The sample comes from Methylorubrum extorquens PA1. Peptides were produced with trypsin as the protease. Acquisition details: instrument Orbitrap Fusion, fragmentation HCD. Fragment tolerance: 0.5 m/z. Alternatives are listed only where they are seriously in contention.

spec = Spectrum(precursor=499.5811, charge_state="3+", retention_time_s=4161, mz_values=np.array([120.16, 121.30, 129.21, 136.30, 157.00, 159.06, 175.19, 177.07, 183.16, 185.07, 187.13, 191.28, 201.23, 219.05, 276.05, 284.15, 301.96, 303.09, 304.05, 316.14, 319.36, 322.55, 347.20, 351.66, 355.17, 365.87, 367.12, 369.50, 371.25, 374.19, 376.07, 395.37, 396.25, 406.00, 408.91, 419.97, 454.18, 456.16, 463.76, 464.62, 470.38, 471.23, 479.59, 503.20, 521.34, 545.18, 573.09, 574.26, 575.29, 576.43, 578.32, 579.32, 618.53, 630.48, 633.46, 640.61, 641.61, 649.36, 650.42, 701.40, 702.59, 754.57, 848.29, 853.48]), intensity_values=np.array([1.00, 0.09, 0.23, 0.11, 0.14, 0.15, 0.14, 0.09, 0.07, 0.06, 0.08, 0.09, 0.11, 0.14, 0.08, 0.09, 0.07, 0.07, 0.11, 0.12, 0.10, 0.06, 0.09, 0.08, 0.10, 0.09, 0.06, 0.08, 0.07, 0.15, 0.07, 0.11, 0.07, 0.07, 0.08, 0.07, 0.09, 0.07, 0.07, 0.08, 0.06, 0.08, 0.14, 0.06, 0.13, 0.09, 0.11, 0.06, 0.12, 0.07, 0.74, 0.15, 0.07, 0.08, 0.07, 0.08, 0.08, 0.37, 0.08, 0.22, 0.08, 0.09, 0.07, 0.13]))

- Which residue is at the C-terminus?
  R = arginine.

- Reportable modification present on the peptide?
  No, nothing to report.

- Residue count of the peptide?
  15 residues in total.

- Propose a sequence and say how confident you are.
  FAAPDAAGFAGFAQR - confident, 99%

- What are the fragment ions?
  120.16 imm. F
175.19 y1+
219.05 b2+
351.66 b8++
374.19 y3+
521.34 y4+
578.32 y5+
579.32 y5+ isotope
649.36 y6+
650.42 y6+ isotope
701.40 b8+
702.59 b8+ isotope
848.29 b9+
853.48 y8+